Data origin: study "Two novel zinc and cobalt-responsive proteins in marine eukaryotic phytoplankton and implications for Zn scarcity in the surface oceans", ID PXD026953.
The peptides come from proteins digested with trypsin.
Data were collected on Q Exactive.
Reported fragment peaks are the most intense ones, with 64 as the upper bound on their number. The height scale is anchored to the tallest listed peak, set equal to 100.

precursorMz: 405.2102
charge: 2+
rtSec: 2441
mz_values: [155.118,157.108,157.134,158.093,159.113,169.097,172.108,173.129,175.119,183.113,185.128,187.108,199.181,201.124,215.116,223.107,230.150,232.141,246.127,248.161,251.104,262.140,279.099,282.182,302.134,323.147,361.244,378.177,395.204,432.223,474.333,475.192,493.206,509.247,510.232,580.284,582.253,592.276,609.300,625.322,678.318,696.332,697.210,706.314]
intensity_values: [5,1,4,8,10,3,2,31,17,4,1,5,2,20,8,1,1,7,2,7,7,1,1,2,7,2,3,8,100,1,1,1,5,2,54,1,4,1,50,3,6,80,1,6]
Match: LSVDYGR [99%]
PTMs: none
Mass error: -2.6 ppm
Order not fixed by the main ion series: none
Explained peaks:
* 157.11 = y1-H2O
* 158.09 = y1-NH3
* 159.11 = int. SV-CO
* 169.10 = int. SV-H2O
* 173.13 = a2
* 175.12 = y1
* 183.11 = b2-H2O
* 187.11 = int. SV
* 201.12 = b2
* 215.12 = y2-NH3
* 232.14 = y2
* 251.10 = int. DY-CO
* 279.10 = int. DY
* 282.18 = b3-H2O
* 302.13 = int. SVD
* 378.18 = y3-NH3
* 395.20 = y3
* 493.21 = y4-NH3
* 510.23 = y4
* 592.28 = y5-NH3
* 609.30 = y5
* 678.32 = y6-H2O
* 696.33 = y6